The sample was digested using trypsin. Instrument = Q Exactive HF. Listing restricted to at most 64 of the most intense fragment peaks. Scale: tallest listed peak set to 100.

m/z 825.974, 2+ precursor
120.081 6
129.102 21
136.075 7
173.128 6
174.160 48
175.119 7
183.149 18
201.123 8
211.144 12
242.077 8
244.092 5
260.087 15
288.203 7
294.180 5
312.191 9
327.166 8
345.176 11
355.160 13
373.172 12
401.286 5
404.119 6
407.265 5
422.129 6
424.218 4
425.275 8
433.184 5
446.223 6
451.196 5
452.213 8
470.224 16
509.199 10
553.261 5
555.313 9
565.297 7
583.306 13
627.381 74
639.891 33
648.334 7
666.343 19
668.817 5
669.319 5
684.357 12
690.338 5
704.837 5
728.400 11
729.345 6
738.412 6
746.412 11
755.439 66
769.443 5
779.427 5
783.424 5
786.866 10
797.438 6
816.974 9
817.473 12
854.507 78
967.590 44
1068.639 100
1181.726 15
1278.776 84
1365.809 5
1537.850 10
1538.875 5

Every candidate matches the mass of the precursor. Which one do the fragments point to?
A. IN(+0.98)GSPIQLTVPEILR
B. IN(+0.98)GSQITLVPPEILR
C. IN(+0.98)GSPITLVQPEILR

(C)
Count the b and y ions that match: 14 for A, 10 for B and 18 for C.

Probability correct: 0.98
Labelled peaks: 175.119 y1; 183.149 PI-CO internal; 201.123 a2; 211.144 PI internal; 242.077 N(+0.98)GS-H2O internal; 260.087 N(+0.98)GS internal; 288.203 y2; 294.180 PIT-H2O internal; 312.191 PIT internal; 345.176 a4; 355.160 b4-H2O; 373.172 b4; 401.286 y3; 425.275 PITL internal; 452.213 b5-H2O; 470.224 b5; 555.313 a6; 565.297 b6-H2O; 583.306 b6; 627.381 y5; 639.891 y11++; 666.343 b7-H2O; 684.357 b7; 738.412 y6-NH3; 755.439 y6; 769.443 a8; 779.427 b8-H2O; 797.438 b8; 816.974 prec-H2O++; 817.473 prec-H2O++ M+1; 854.507 y7; 967.590 y8; 1068.639 y9; 1181.726 y10; 1278.776 y11; 1365.809 y12; 1537.850 y14